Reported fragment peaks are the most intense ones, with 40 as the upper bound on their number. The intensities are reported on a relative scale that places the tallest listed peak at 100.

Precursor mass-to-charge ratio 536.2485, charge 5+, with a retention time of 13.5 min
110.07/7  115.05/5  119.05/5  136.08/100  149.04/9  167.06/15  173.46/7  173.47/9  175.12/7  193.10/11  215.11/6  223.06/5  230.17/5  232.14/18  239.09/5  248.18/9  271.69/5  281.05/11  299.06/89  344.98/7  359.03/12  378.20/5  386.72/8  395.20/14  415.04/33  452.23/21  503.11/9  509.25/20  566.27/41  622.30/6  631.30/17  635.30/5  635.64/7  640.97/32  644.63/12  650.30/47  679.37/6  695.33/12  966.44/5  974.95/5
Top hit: (+229.16)-RRDDEEEDRPSYGGGYGGGYGR, fairly high, 90%
Mods: a TMT 6/10/11-plex tag on the N-terminus | Monoisotopic mass: 2676.2116 Da | Precursor mass error: -2.0 ppm | Share of listed intensity explained: 50% | Bond coverage: 10 of 21 | Protein: Uncharacterized protein (CTHT_0060540, G0SF23) | Position in protein: 710-731 | Protein's organism: Chaetomium thermophilum | Measured neutral mass: 2676.206 Da | Stretches of unproven order: R1-R2, E5-G14
Explained peaks: 115.05 int. GG | 136.08 imm. Y | 175.12 y(1) | 215.11 y(2)-NH3 | 230.17 tag ion | 232.14 y(2) | 271.69 b(2)²⁺ | 378.20 b(4)-NH3²⁺ | 386.72 b(4)²⁺ | 395.20 y(3) | 452.23 y(4) | 509.25 y(5) | 566.27 y(6) | 631.30 b(14)³⁺ | 650.30 b(15)³⁺ | 966.44 b(15)-NH3²⁺ | 974.95 b(15)²⁺

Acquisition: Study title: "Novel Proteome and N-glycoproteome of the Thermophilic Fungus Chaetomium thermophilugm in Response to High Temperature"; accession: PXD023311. Sample: Thermochaetoides thermophila. Experimental condition: strain: CGMCC 3.17990; material: mycelium; medium: CCM medium; time: 3 days growth; temperature: 30, 50 and 55 °C mixed in one TMT set; fraction: 4. Digestion of the proteins employed trypsin. The spectra come from Q Exactive Plus, and fragmentation was by HCD.